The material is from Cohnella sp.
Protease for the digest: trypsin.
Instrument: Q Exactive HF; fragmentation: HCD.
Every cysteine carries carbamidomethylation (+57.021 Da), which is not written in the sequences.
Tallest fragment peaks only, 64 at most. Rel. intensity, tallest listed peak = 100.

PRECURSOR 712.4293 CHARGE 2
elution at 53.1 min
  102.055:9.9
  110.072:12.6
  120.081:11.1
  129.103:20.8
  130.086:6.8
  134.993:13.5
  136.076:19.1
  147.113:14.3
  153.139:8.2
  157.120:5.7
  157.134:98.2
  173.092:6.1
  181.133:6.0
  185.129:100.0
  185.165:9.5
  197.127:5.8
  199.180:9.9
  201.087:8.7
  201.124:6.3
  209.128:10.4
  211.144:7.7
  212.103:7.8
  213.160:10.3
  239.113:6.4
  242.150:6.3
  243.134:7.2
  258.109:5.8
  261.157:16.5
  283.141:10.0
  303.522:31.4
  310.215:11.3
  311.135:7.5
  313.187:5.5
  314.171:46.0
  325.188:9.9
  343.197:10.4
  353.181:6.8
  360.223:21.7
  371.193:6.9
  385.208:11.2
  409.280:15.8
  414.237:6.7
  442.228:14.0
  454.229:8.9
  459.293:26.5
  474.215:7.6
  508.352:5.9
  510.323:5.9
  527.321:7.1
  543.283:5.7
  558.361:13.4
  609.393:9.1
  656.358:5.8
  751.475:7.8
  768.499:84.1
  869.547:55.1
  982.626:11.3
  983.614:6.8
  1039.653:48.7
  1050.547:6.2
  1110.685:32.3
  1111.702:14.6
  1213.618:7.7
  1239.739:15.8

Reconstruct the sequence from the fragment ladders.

Precursor m/z = 712.4293, charge = 2+, neutral mass = 1422.844 Da.

y ladder as read from the C-terminus, with water plus a proton (19.018) as the base:
y1 147.113: +128.095 = K
y2 261.157: +114.044 = N
y3 360.223: +99.066 = V
y4 459.293: +99.070 = V
y5 558.361: +99.068 = V
y7 768.499: +210.138 = a gap, perhaps L/I + P
y8 869.547: +101.048 = T
y9 982.626: +113.079 = L/I
y10 1039.653: +57.027 = G
y11 1110.685: +71.032 = A
y12 1239.739: +129.054 = E
MH+ exceeds the last y ion by 184.11, corresponding to a gap, perhaps A + L/I

The b series is read from the N-terminus and starts from a proton (1.007):
b2 185.129: +184.122 = a gap, perhaps A + L/I
b3 314.171: +129.042 = E
b4 385.208: +71.037 = A
b5 442.228: +57.020 = G
b7 656.358: +214.130 = a gap, perhaps L/I + T

What the steps support is <gap 184.122>EAGLT<gap 210.138>VVVNK; they leave the rest open. L is written for L/I.

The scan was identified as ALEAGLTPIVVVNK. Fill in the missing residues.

- AL: calculated 184.121, observed 184.122
- PI: calculated 210.137, observed 210.138
Whole peptide: calculated 1422.845 Da, measured 1422.844.

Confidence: very high, 99%
Assigned peaks:
147.113 y_1
261.157 y_2
360.223 y_3
459.293 y_4
558.361 y_5
768.499 y_7
869.547 y_8
982.626 y_9
1039.653 y_10
1110.685 y_11
1239.739 y_12
185.129 b_2
314.171 b_3
385.208 b_4
442.228 b_5
656.358 b_7
129.103 y_1-H2O
130.086 y_1-NH3
343.197 y_3-NH3
751.475 y_7-NH3
157.134 a_2
414.237 a_5
173.092 internal EA-CO
185.165 internal IV-CO
201.087 internal EA
211.144 internal PI
213.160 internal IV
242.150 internal AGL
243.134 internal LE
258.109 internal EAG
310.215 internal PIV
313.187 internal VVN
371.193 internal LEAG
409.280 internal PIVV
508.352 internal PIVVV
102.055 imm E